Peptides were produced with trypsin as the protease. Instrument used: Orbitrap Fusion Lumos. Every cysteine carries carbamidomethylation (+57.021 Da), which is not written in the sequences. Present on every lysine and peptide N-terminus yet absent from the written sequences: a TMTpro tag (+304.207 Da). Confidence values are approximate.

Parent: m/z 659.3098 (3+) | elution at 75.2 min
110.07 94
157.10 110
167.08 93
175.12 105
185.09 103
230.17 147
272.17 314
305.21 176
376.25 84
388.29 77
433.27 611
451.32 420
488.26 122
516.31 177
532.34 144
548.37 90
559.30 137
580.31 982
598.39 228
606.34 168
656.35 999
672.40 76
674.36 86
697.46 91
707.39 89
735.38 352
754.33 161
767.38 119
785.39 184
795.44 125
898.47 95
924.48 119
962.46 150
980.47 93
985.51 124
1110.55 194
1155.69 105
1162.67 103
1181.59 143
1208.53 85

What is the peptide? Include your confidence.
QM[Oxidation]PSESLEPAFS[Phospho]PR, 0.99

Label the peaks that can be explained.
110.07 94 unassigned
157.10 110 internal-PS-CO
167.08 93 internal-PS-H2O
175.12 105 y1
185.09 103 internal-PS
230.17 147 unassigned
272.17 314 y2
305.21 176 whole tag
376.25 84 unassigned
388.29 77 unassigned
433.27 611 b1
451.32 420 unassigned
488.26 122 y4-H3PO4
516.31 177 b2-CH4SO
532.34 144 unassigned
548.37 90 unassigned
559.30 137 y5-H3PO4
580.31 982 b2
598.39 228 unassigned
606.34 168 unassigned
656.35 999 y6-H3PO4
672.40 76 unassigned
674.36 86 unassigned
697.46 91 unassigned
707.39 89 unassigned
735.38 352 unassigned
754.33 161 y6
767.38 119 unassigned
785.39 184 y7-H3PO4
795.44 125 unassigned
898.47 95 y8-H3PO4
924.48 119 unassigned
962.46 150 b6-H2O
980.47 93 b6
985.51 124 y9-H3PO4
1110.55 194 unassigned
1155.69 105 unassigned
1162.67 103 unassigned
1181.59 143 unassigned
1208.53 85 unassigned

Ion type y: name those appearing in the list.
y1, y2 and y6.

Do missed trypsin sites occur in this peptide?
No, none.

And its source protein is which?
BRISC complex subunit Abraxas 2 (Abraxas2, Q3TCJ1), residues 269 to 282.

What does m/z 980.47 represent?
The peak at m/z 980.47 belongs to b6, i.e. the first 6 residues (QMPSES), charge 1+.